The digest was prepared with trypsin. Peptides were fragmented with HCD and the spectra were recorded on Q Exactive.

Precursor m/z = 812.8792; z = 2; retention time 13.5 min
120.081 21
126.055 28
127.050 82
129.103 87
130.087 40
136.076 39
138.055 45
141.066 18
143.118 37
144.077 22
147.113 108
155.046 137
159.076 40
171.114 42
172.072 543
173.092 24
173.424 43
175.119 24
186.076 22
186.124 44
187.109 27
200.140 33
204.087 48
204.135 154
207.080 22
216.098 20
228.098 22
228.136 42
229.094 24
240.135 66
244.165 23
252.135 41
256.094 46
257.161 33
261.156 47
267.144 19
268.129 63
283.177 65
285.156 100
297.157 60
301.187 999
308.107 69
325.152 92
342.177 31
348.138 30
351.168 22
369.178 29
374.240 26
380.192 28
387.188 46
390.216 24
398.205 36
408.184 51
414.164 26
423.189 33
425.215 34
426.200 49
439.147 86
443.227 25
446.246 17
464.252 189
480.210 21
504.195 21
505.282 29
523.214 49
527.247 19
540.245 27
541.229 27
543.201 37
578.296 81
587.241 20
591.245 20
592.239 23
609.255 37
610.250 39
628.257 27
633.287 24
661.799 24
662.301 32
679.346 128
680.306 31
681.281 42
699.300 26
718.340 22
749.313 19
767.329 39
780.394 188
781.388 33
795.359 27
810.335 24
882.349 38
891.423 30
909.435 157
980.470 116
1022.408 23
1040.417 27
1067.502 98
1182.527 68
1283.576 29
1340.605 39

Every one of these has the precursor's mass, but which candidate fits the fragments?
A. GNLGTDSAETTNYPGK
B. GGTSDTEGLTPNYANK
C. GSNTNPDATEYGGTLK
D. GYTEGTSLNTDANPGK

Answer: A
Matched fragment ions of the b and y series: 17 for A, 3 for B, 1 for C and 4 for D.

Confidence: very strong, 99%
Peak annotations:
147.11	y1 +K
204.14	y2 +G
301.19	y3 +P
464.25	y4 +Y
578.30	y5 +N
679.35	y6 +T
780.39	y7 +T
909.44	y8 +E
980.47	y9 +A
1067.50	y10 +S
1182.53	y11 +D
1283.58	y12 +T
1340.61	y13 +G
172.07	b2 +GN
285.16	b3 +L
342.18	b4 +G
443.23	b5 +T
129.10	y1-H2O
130.09	y1-NH3
186.12	y2-H2O
187.11	y2-NH3
283.18	y3-H2O
891.42	y8-H2O
633.29	y12-H2O²⁺
661.80	y13-H2O²⁺
718.34	y14-H2O²⁺
155.05	b2-NH3
267.14	b3-H2O
268.13	b3-NH3
325.15	b4-NH3
425.22	b5-H2O
426.20	b5-NH3
540.25	b6-H2O
541.23	b6-NH3
628.26	b7-NH3
699.30	b8-NH3
144.08	a2
257.16	a3
141.07	internal GT-H2O
143.12	internal LG-CO
159.08	internal GT
171.11	internal LG
200.14	internal NL-CO
216.10	internal TN
228.14	internal NL
387.19	internal LGTD
480.21	internal TTNY
136.08	Y immonium
662.30	y13-H2O²⁺ M+1